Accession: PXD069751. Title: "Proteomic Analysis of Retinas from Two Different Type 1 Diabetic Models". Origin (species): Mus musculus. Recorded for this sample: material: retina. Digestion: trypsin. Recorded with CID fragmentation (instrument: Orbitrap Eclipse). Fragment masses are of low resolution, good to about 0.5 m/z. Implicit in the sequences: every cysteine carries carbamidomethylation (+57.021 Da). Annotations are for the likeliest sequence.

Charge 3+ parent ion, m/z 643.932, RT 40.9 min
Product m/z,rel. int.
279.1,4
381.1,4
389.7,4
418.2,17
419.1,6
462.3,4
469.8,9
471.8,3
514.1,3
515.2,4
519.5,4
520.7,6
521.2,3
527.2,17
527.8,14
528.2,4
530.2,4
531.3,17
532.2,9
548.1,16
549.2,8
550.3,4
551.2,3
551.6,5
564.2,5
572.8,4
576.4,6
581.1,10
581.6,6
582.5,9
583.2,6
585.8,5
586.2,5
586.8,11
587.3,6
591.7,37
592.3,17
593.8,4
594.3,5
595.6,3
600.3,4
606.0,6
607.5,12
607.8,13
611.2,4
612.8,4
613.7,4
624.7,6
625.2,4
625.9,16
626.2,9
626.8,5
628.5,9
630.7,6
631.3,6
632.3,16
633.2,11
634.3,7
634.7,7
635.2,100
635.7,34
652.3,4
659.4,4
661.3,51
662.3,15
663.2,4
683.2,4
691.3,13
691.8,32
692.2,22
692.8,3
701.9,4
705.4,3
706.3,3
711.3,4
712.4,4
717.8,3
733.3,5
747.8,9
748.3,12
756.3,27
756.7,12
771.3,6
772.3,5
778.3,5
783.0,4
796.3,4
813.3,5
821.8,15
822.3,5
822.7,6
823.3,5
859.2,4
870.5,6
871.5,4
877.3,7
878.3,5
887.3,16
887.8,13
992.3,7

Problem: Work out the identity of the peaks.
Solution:
418.2 → y3
469.8 → y7^2
527.2 → y8^2
530.2 → b5-18
531.3 → y4
548.1 → b5
549.2 → b5+i
591.7 → y9^2
626.2 → y10-18^2
635.2 → y10^2
661.3 → b6
662.3 → b6+i
691.3 → y5
691.8 → y11^2
748.3 → b7
756.3 → y12^2
778.3 → y6
821.8 → y13^2
877.3 → b8
887.3 → y14^2
992.3 → b9

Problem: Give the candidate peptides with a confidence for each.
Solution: GVMMELSEDCSCIQDR
Match probability: 99%

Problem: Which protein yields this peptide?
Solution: Gamma-crystallin C (Crygc, Q61597), residues 100 to 115.

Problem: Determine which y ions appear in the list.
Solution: y3, y4, y5, y6, y7, y8, y9, y10, y11, y12, y13 and y14.

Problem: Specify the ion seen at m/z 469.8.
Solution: What appears at m/z 469.8 is y7^2, namely the last 7 residues (CSCIQDR), charge 2+.